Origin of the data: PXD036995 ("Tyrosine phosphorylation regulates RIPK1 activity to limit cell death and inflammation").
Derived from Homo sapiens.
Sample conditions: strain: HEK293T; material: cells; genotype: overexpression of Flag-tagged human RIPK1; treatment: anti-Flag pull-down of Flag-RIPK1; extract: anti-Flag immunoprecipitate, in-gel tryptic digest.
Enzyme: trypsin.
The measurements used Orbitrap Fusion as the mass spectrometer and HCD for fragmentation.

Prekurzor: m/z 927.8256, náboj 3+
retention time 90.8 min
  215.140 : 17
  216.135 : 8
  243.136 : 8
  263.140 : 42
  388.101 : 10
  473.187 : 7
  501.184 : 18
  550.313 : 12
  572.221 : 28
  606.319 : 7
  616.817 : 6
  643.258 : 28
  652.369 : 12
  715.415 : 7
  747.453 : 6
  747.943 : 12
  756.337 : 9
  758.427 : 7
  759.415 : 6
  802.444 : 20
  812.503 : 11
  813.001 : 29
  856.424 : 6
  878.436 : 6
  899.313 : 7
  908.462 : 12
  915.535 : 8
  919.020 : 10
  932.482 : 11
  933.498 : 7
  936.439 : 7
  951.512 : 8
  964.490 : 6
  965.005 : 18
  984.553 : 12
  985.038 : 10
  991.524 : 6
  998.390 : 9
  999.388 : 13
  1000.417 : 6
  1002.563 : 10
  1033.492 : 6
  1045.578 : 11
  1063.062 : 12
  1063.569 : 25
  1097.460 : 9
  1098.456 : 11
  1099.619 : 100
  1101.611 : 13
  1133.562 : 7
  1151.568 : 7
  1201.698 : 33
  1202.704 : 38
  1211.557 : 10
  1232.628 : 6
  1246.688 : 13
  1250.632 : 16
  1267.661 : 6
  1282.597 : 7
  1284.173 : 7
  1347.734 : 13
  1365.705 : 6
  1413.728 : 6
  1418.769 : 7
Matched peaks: 216.14 [b2] | 550.31 [y11(2+)] | 616.82 [b12-H2O(2+)] | 715.42 [y7] | 802.44 [y8] | 915.54 [y9] | 984.55 [y10-H2O] | 1002.56 [y10] | 1033.49 [b10-NH3] | 1099.62 [y11] | 1133.56 [b11-H2O] | 1151.57 [b11] | 1232.63 [b12-H2O] | 1246.69 [y12] | 1250.63 [b12] | 1347.73 [y13] | 1418.77 [y14]
Candidate: SKPSDLASTYTVLATFPSISAAQNALK
Probability correct: 0.90
Mods: none | Elemental formula: C124H201N31O41 | Calculated monoisotopic mass: 2780.4596 Da | Mass error: -1.7 ppm | Share of listed intensity explained: 30% | Cleavages seen: 11 of 26 | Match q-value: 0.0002 | Protein: R3H domain-containing protein 1 (R3HDM1, Q15032) | Order taken from the database: S1-K2, P3-T11, A21-K27